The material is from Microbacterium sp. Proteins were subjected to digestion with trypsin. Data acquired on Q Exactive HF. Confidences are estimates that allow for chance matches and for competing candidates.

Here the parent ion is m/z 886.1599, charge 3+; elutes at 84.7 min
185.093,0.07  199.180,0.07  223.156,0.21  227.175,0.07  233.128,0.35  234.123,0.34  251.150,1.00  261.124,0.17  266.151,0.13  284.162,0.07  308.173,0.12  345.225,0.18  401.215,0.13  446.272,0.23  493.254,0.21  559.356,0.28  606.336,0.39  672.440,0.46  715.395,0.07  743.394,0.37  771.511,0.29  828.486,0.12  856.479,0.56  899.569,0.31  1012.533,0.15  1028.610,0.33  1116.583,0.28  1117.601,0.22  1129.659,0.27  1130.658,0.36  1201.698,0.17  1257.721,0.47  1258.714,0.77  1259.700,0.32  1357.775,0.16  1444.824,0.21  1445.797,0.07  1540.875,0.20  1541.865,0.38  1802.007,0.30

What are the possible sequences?
LHGANIHLPYPSVGATEQVLLTAVR
Confidence in the match: near certain

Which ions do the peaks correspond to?
y3 = 345.23 | y4 = 446.27 | y5 = 559.36 | y6 = 672.44 | y7 = 771.51 | y8 = 899.57 | y9 = 1028.61 | y10 = 1129.66 | y12 = 1257.72 | y15 = 1540.88 | b2 = 251.15 | b3 = 308.17 | b5 = 493.25 | b6 = 606.34 | b7 = 743.39 | b8 = 856.48 | a2 = 223.16 | a8 = 828.49 | int PS = 185.09 | int LL-CO = 199.18 | int LL = 227.18 | int PY-CO = 233.13 | int PY = 261.12 | int PSV-H2O = 266.15 | int PSV = 284.16 | y10 M+1 = 1130.66

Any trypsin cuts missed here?
Missed sites: 0.

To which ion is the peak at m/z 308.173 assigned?
What appears at m/z 308.173 is b3, namely the first 3 residues (LHG), charge 1+.

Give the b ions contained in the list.
b2, b3, b5, b6, b7 and b8.